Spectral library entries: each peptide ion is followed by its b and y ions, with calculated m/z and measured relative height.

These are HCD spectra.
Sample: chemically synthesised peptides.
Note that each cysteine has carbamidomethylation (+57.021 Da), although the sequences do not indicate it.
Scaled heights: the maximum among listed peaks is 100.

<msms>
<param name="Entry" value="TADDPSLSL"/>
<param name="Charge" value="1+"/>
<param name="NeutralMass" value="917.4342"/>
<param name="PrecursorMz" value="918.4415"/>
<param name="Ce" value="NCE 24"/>
<mz>173.09 288.12 332.22 403.15 500.20 516.30 587.23 631.33 700.31 746.36 787.35</mz>
<intensity>2 1 1 8 5 72 17 11 100 3 64</intensity>
<ann>"b2" "b3" "y3" "b4" "b5" "y5" "b6" "y6" "b7" "y7" "b8"</ann>
</msms>

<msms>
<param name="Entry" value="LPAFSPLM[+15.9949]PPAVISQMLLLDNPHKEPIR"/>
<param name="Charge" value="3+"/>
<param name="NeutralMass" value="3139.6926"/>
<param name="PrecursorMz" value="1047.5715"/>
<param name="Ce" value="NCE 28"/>
<mz>175.12 211.14 282.18 288.20 385.26 429.25 495.78 514.30 516.28 609.83 642.39 666.38 726.42 873.45 990.55 1086.10 1105.57 1134.63 1208.15 1218.66 1313.22 1314.21 1331.74 1356.73</mz>
<intensity>11 17 12 3 12 15 11 8 31 6 4 7 8 27 16 6 20 100 12 16 55 52 7 20</intensity>
<ann>"y1" "b2" "b3" "y2" "y3" "b4" "y8++" "y4" "b5" "y10++" "y5" "y11++" "b7" "b8" "y8" "y19++" "y9" "y20++" "y21++" "y10" "y23++" "b24++" "y11" "y24++"</ann>
</msms>

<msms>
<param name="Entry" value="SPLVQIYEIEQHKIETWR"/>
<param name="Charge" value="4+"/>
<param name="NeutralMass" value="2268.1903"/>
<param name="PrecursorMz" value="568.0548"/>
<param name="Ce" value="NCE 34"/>
<mz>175.12 185.09 298.18 361.20 397.24 416.74 447.24 462.25 485.27 525.30 544.61 549.30 591.29 613.82 638.39 670.36 704.37 734.88 801.45 816.41 832.47 872.95 930.49 936.98 969.53 986.52 1097.59 1226.63</mz>
<intensity>23 22 35 9 27 4 4 22 35 59 7 14 39 50 45 100 50 91 7 86 43 21 7 5 30 6 7 9</intensity>
<ann>"y1" "b2" "b3" "y2" "b4" "y6++" "y10+++" "y3" "y7++" "b5" "y12+++" "y8++" "y4" "y9++" "b6" "y10++" "y5" "y11++" "b7" "y12++" "y6" "y13++" "b8" "y14++" "y7" "y15++" "y8" "y9"</ann>
</msms>

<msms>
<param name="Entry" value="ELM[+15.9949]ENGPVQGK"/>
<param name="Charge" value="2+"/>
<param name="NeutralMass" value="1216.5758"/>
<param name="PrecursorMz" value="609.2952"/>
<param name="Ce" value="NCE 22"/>
<mz>147.11 204.13 332.19 390.17 488.23 528.31 585.34 699.38 828.42 975.46 1014.46</mz>
<intensity>19 100 68 8 63 27 78 43 54 22 15</intensity>
<ann>"y1" "y2" "y3" "b3" "y9++" "y5" "y6" "y7" "y8" "y9" "b9"</ann>
</msms>

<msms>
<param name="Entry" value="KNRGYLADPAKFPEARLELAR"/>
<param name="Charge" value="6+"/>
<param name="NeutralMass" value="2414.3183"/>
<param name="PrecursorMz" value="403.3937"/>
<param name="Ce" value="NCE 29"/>
<mz>175.12 246.16 310.17 339.18 352.20 359.24 366.71 379.24 399.25 401.23 402.23 414.76 443.93 454.58 456.27 459.74 467.61 479.28 488.28 499.96 508.27 527.80 538.30 543.79 601.34 607.84 619.33 665.39 700.90 732.42 749.43</mz>
<intensity>33 12 21 1 14 8 72 2 3 3 76 78 10 3 3 38 11 23 4 87 5 100 6 3 83 2 9 46 38 3 2</intensity>
<ann>"y1" "y2" "b5++" "b9+++" "y9+++" "y3" "b6++" "y6++" "b3" "y10+++" "b7++" "y7++" "y11+++" "b12+++" "b4" "b8++" "y12+++" "y8++" "y4" "y13+++" "b9++" "y9++" "y14+++" "b10++" "y10++" "b11++" "b5" "y11++" "y12++" "b6" "y13++"</ann>
</msms>

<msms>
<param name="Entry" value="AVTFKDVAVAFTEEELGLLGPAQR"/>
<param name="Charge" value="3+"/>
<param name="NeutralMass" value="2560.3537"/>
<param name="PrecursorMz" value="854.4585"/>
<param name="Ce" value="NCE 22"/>
<mz>171.11 175.12 303.18 471.27 501.78 528.29 575.32 625.84 641.37 662.35 690.36 754.46 754.89 761.42 780.41 811.48 819.41 832.46 875.95 904.46 924.56 931.52 961.00 1002.56 1017.54 1046.05 1053.61 1149.63 1182.65 1250.68 1311.69</mz>
<intensity>1 3 2 47 1 100 1 2 24 2 2 10 5 7 1 28 13 6 9 20 6 13 14 7 9 4 3 5 2 2 1</intensity>
<ann>"b2" "y1" "y2" "y4" "b10++" "y5" "b11++" "b12++" "y6" "b6" "b13++" "y7" "b14++" "b7" "y14++" "y8" "b15++" "b8" "b16++" "b17++" "y9" "b9" "b18++" "b10" "b19++" "b20++" "y10" "b11" "y11" "b12" "y12"</ann>
</msms>

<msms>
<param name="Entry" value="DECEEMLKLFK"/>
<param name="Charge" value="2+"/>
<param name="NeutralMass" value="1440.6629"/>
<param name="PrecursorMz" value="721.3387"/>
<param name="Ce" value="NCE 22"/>
<mz>147.11 245.08 294.18 405.11 407.27 534.15 535.36 574.75 599.30 648.44 663.19 663.83 779.48 794.23 907.32 908.53 1035.41 1037.57 1148.50 1197.60 1295.56</mz>
<intensity>29 16 32 18 32 10 25 2 100 14 14 61 21 14 20 30 6 24 24 19 23</intensity>
<ann>"y1" "b2" "y2" "b3" "y3" "b4" "y4" "b9++" "y9++" "y5" "b5" "y10++" "y6" "b6" "b7" "y7" "b8" "y8" "b9" "y9" "b10"</ann>
</msms>

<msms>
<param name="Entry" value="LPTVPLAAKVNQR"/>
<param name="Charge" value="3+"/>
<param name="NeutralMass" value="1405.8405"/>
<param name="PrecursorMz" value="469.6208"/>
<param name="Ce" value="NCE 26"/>
<mz>175.12 211.14 303.18 312.19 322.70 358.21 393.73 411.26 417.22 450.27 498.80 516.29 548.34 598.86 644.38 647.39 715.42 786.46 996.59</mz>
<intensity>3 15 1 4 1 2 3 3 4 3 100 9 17 54 3 63 2 5 8</intensity>
<ann>"y1" "b2" "y2" "b3" "y5++" "y6++" "y7++" "b4" "y3" "y8++" "y9++" "y4" "y10++" "y11++" "y5" "y12++" "y6" "y7" "y9"</ann>
</msms>

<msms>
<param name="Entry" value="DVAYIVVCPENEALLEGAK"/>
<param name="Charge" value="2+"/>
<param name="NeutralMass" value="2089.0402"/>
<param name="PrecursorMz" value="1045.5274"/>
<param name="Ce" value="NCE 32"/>
<mz>147.11 215.10 218.15 275.17 286.14 404.21 449.20 517.30 562.29 585.80 630.38 661.36 665.82 701.42 760.42 830.46 944.50 1073.55 1170.60 1330.63 1429.70 1528.77 1641.85</mz>
<intensity>3 32 2 11 100 6 69 18 43 4 12 21 4 12 3 5 7 3 60 45 30 23 7</intensity>
<ann>"y1" "b2" "y2" "y3" "b3" "y4" "b4" "y5" "b5" "y11++" "y6" "b6" "y12++" "y7" "b7" "y8" "y9" "y10" "y11" "y12" "y13" "y14" "y15"</ann>
</msms>

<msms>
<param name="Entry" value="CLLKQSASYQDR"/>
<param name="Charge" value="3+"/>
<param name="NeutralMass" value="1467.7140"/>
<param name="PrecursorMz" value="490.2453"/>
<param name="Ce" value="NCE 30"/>
<mz>175.12 274.12 290.15 291.14 322.18 334.65 365.70 387.21 418.20 515.30 541.76 581.27 590.29 598.31 643.36 654.85 668.30 730.39 739.34 801.43 826.37 888.46 954.43</mz>
<intensity>23 26 12 6 2 2 6 21 45 4 15 46 2 11 6 1 100 9 21 4 23 2 17</intensity>
<ann>"y1" "b2" "y2" "y4++" "b5++" "y5++" "b6++" "b3" "y3" "b4" "y9++" "y4" "b10++" "y10++" "b5" "y11++" "y5" "b6" "y6" "b7" "y7" "b8" "y8"</ann>
</msms>